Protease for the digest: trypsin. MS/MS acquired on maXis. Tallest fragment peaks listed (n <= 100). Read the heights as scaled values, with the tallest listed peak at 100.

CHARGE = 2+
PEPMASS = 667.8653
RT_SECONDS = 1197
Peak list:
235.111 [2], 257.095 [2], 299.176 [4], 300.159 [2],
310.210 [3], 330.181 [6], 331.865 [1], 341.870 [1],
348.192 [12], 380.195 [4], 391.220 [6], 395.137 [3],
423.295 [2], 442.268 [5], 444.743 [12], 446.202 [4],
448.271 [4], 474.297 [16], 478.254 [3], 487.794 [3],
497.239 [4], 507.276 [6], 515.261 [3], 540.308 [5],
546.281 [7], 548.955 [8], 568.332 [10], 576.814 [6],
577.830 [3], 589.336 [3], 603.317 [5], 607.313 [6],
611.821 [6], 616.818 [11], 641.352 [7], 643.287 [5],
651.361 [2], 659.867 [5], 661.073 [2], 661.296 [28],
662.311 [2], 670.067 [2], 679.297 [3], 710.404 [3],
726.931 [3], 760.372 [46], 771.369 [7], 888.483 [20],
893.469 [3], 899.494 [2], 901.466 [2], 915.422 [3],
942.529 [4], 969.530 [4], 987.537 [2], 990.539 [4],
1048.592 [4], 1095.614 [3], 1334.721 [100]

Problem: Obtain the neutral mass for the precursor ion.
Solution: 1333.716 Da, from (m/z − 1.00728) × 2.

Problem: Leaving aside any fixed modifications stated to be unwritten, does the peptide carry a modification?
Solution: The answer is no.

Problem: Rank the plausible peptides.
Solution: LSFVKVDSHFR (confidence 0.99)

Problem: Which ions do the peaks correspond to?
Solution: prec+ = 1334.72, y6+ = 760.37, y5+ = 661.30, y7+ = 888.48, b3+ = 348.19, y7++ = 444.74, y4+ = 546.28, b9++ = 507.28, b3-H2O+ = 330.18, y5-H2O+ = 643.29, int(VKVD) = 442.27, y8-H2O+ = 969.53, y8+ = 987.54